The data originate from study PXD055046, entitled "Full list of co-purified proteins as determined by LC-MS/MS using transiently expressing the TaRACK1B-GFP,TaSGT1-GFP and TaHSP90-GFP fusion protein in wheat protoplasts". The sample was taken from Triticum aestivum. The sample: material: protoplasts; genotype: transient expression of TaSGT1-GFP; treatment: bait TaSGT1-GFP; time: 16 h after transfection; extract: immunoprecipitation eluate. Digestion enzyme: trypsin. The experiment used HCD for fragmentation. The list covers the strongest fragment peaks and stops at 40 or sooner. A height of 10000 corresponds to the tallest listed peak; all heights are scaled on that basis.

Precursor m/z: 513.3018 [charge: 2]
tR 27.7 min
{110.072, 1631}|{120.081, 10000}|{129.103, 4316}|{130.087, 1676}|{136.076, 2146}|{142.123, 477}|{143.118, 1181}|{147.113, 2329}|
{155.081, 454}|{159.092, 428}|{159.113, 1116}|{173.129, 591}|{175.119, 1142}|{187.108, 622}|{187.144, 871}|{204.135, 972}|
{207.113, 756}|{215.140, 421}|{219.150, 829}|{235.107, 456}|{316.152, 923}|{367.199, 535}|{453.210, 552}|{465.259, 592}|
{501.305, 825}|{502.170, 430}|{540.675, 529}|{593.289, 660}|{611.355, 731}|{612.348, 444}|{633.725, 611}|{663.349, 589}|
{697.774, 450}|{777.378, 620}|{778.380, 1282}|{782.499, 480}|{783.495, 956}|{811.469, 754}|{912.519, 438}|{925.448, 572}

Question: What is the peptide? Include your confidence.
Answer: LTSIHDVLK 99%

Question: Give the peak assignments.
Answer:
129.103 → y1-18
147.113 → y1
130.087 → y1-17
110.072 → Imm-H
187.144 → a2
811.469 → y7
611.355 → y5
912.519 → y8
215.140 → b2